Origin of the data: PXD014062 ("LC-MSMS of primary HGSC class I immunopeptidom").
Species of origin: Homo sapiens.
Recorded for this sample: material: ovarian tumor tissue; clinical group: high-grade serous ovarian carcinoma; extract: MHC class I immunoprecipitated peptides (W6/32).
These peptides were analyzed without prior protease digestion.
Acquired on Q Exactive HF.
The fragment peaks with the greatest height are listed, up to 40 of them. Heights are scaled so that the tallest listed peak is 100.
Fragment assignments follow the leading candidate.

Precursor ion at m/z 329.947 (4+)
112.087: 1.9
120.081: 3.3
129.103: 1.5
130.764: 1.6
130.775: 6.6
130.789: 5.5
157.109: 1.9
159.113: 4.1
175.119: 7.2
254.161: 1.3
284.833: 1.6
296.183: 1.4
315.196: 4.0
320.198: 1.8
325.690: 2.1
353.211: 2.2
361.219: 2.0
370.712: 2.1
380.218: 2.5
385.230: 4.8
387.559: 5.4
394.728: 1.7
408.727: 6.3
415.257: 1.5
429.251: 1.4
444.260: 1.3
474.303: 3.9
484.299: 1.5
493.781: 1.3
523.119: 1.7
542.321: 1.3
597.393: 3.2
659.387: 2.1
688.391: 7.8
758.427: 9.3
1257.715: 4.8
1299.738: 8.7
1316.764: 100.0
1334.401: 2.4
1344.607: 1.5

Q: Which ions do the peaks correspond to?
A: y1+ 175.119, y5++ 315.196, y6+ 758.427, y7++ 429.251, y9+++ 387.559, b2++ 157.109, b5+ 688.391, b6++ 408.727, b8++ 493.781, y3-NH3+ 385.230, y4-NH3+ 484.299, y6-H2O++ 370.712, b2-NH3+ 296.183, b4-NH3+ 542.321, prec-NH3++++ 325.690, prec+ 1316.764, Imm-R-NH3 112.087, Imm-F 120.081

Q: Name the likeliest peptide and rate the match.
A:
  RRFVEQVARR	99%

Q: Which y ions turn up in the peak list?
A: y1, y5, y6, y7 and y9.

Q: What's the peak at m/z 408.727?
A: The peak at m/z 408.727 comes from b6++, that is, the first 6 residues (RRFVEQ), charge 2+.

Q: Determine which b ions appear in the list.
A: b2, b5, b6 and b8.

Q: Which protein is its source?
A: Collagen alpha-2(VI) chain (COL6A2, P12110), residues 853 to 862.